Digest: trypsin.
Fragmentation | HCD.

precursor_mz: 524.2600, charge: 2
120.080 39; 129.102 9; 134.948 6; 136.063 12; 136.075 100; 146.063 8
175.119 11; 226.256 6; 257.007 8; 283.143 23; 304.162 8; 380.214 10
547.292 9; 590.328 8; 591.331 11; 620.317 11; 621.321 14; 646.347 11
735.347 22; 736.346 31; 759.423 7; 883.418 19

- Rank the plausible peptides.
  [Acetyl]-MDIVKDER - firm

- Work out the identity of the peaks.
  a1 = 146.063, y1 = 175.119, y2 = 304.162, y6^2+ = 380.214, y4 = 547.292, y5 = 646.347, y6 = 759.423

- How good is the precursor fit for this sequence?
  Using the theoretical m/z of 524.2606, one obtains an error of -1.1 ppm.

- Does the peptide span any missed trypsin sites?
  1 missed: after K5.